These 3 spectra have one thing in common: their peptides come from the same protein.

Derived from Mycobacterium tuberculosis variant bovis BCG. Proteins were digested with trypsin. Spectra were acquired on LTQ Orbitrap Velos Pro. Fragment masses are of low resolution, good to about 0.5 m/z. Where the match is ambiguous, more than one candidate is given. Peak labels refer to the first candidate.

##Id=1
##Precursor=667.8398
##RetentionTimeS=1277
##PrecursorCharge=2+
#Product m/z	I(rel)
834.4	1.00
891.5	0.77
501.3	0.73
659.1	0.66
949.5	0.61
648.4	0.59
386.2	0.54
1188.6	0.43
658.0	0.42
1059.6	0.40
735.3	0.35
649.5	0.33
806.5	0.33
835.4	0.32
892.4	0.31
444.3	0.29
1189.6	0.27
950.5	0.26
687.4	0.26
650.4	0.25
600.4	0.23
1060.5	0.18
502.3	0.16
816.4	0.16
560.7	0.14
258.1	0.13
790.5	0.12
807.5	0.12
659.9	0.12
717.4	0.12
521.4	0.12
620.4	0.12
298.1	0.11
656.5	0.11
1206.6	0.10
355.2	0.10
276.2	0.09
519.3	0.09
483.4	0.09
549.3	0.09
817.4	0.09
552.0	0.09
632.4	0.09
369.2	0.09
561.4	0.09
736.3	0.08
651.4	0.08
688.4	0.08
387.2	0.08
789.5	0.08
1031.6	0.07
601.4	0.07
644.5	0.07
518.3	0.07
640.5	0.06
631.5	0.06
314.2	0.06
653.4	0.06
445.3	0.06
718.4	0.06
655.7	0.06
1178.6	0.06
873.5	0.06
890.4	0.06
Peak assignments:
mz,ion
276.2,y2
444.3,y4
501.3,y5
600.4,y6
687.4,y7
949.5,y9
1178.6,y12
386.2,b4
549.3,b5
648.4,b6
735.3,b7
834.4,b8
891.5,b9
1059.6,b11
1188.6,b12
258.1,y2-18
483.4,y5-18
369.2,b4-17
717.4,b7-18
816.4,b8-18
873.5,b9-18
1031.6,a11
659.1,precursor-18^2
387.2,b4 isotope
445.3,y4 isotope
502.3,y5 isotope
601.4,y6 isotope
649.5,b6 isotope
688.4,y7 isotope
736.3,b7 isotope
835.4,b8 isotope
892.4,b9 isotope
950.5,y9 isotope
1060.5,b11 isotope
1189.6,b12 isotope
Peptide: RGGDYVSVGPAEK (high)

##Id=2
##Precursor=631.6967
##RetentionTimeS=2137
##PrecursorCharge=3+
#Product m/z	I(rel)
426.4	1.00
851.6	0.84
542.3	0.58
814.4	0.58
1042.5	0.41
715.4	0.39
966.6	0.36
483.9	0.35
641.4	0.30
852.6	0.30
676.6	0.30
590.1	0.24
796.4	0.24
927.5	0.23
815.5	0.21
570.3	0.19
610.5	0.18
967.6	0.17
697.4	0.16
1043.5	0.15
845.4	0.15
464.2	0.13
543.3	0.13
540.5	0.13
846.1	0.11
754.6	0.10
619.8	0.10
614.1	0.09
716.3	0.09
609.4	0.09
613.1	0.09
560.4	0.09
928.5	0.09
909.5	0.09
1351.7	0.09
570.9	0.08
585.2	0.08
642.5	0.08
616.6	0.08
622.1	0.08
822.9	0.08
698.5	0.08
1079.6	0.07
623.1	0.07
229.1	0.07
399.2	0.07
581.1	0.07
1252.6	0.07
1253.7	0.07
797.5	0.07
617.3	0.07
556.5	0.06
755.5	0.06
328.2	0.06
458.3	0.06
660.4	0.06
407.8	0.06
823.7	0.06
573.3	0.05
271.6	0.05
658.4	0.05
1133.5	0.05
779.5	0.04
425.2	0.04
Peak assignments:
mz,ion
542.3,y5
271.6,y5^2
641.4,y6
754.6,y7
851.6,y8
426.4,y8^2
966.6,y9
483.9,y9^2
1079.6,y10
540.5,y10^2
590.1,y11^2
458.3,b5
573.3,b6
715.4,b8
814.4,b9
407.8,b9^2
927.5,b10
464.2,b10^2
1042.5,b11
570.3,b12^2
1252.6,b13
1351.7,b14
676.6,b14^2
581.1,y11-18^2
616.6,y12-18^2
697.4,b8-18
796.4,b9-18
909.5,b10-18
543.3,y5 isotope
642.5,y6 isotope
698.5,b8-18 isotope
716.3,b8 isotope
755.5,y7 isotope
797.5,b9-18 isotope
815.5,b9 isotope
852.6,y8 isotope
928.5,b10 isotope
967.6,y9 isotope
1043.5,b11 isotope
1253.7,b13 isotope
Peptide: VSGTIDAAVIDPIVPQLGK (high)

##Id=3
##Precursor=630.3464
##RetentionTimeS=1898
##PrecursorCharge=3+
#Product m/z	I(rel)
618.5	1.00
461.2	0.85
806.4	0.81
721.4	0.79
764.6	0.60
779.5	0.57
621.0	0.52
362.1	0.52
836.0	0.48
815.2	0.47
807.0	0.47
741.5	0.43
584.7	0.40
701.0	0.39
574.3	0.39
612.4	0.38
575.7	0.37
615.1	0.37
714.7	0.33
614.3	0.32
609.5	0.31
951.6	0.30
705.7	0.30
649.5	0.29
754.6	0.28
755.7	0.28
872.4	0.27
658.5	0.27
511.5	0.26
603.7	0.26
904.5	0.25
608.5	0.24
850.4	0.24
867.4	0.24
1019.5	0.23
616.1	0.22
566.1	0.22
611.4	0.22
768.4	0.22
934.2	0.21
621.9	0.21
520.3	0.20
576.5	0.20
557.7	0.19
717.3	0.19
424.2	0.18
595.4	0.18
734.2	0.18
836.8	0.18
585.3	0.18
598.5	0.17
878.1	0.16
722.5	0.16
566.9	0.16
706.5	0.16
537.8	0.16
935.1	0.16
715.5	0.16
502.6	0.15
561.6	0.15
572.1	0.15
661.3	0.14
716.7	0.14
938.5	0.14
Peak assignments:
mz,ion
362.1,y3
461.2,y4
574.3,y5
721.4,y6
850.4,y7
951.6,y8
561.6,y10^2
572.1,b5
768.4,b7
867.4,b8
938.5,b9
520.3,b10^2
584.7,b11^2
658.5,b12^2
714.7,b13^2
764.6,b14^2
649.5,b12-18^2
815.2,b15^2 or y15^2
722.5,y6 isotope
Peptide: MKPNTPVVATEFLVTNK (high)

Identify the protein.
Putative diacylated glycolipid transporter LprF (lprF, P9WK47).

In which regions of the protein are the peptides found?
MKPNTPVVATEFLVTNK (114-130), RGGDYVSVGPAEK (136-148), VSGTIDAAVIDPIVPQLGK (188-206).

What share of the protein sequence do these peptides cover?
Coverage: 49 of 261 residues, 19%.